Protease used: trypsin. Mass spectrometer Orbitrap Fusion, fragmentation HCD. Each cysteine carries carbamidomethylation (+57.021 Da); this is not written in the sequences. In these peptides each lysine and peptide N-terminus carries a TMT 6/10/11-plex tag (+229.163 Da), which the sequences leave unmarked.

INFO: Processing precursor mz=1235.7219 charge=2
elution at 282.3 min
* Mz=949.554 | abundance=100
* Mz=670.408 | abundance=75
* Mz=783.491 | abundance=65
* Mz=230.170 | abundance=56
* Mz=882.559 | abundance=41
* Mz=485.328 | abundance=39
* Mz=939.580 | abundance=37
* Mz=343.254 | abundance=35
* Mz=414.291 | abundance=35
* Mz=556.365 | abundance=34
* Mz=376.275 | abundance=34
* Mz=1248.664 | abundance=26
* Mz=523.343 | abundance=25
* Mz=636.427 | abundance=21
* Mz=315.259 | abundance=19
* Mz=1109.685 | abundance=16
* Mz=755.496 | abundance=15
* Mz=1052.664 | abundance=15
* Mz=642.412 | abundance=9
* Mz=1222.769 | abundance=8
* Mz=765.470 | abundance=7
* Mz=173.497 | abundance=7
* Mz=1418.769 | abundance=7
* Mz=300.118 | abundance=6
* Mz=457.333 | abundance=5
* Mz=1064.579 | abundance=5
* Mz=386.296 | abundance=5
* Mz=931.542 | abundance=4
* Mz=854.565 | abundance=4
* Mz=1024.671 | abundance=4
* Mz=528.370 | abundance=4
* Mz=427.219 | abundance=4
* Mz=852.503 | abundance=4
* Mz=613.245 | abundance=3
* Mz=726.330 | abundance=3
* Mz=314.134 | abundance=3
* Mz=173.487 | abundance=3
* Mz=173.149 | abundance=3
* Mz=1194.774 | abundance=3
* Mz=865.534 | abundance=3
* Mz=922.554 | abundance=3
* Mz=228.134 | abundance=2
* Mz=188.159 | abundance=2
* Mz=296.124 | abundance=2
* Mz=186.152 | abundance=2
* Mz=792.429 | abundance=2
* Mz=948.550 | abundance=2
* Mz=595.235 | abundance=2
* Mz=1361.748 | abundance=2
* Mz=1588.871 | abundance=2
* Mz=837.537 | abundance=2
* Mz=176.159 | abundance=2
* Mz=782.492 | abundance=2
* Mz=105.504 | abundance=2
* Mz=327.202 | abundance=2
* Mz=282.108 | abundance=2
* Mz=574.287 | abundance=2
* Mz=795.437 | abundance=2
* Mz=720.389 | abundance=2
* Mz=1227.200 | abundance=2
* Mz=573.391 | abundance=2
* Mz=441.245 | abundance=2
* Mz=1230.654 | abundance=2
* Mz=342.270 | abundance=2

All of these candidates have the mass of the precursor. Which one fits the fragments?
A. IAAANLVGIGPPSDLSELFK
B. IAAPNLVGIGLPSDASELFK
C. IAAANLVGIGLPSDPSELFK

C, sequence IAAANLVGIGLPSDPSELFK.

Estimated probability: 0.99
Explained peaks: {"376.275": "y1+", "523.343": "y2+", "636.427": "y3+", "765.470": "y4+", "852.503": "y5+", "949.554": "y6+", "1064.579": "y7+", "1248.664": "y9+", "1361.748": "y10+", "1418.769": "y11+", "1588.871": "y13+", "343.254": "b1+", "414.291": "b2+", "485.328": "b3+", "556.365": "b4+", "670.408": "b5+", "783.491": "b6+", "882.559": "b7+", "939.580": "b8+", "1052.664": "b9+", "1109.685": "b10+", "1222.769": "b11+", "931.542": "y6-H2O+", "1230.654": "y9-H2O+", "865.534": "b7-NH3+", "922.554": "b8-NH3+", "315.259": "a1+", "386.296": "a2+", "457.333": "a3+", "528.370": "a4+", "642.412": "a5+", "755.496": "a6+", "854.565": "a7+", "1024.671": "a9+", "1194.774": "a11+", "1227.200": "precursor-NH3++", "228.134": "NL internal", "282.108": "PSD-H2O internal", "296.124": "PSE-H2O internal", "300.118": "PSD internal", "314.134": "PSE internal", "327.202": "NLV internal", "427.219": "PSEL internal", "574.287": "PSELF internal", "613.245": "PSDPSE internal", "230.170": "intact tag"}